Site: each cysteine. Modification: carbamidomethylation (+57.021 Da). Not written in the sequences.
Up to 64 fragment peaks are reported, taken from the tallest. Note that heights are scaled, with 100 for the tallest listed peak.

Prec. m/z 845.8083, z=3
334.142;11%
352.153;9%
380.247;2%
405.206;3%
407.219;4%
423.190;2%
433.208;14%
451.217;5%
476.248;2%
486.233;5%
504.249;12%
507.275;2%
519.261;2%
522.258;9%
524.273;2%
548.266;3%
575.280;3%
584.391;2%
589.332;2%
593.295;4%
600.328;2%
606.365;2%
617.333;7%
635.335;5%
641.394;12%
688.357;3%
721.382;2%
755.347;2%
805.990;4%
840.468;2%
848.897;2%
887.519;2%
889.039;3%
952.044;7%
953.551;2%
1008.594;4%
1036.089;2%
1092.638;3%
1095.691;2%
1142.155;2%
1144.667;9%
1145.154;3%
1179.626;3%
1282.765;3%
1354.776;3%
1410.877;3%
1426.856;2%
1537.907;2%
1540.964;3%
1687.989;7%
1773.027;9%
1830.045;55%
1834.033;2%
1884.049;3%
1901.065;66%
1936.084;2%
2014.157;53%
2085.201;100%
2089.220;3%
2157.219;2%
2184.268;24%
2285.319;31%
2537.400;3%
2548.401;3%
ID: SYTVAIAGYALAQMGRLKGPLLNK
Probability: 90%
Lower-ranked matches: none
Calculated monoisotopic mass: 2534.4043 Da | Mass error: -0.5 ppm | Matched intensity: 77% | Bond coverage: 10 of 23 | Taxon: Homo sapiens | Neutral mass: 2534.403 Da
Peak assignments: 2085.201 = y20; 1901.065 = y18; 1830.045 = y17; 2014.157 = y19; 2285.319 = y22; 2184.268 = y21; 433.208 = b4-18; 641.394 = y6; 504.249 = b5-18; 334.142 = b3-18; 352.153 = b3; 1773.027 = y16; 522.258 = b5; 617.333 = b6-18; 635.335 = b6; 451.217 = b4; 688.357 = b7-18; 1354.776 = y12; 1092.638 = y21^2; 1884.049 = y18-17; 1095.691 = y10

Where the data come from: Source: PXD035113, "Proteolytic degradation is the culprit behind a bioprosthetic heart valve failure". The sample under study is from Homo sapiens. Proteins were proteolysed with trypsin. For these measurements the instrument was maXis.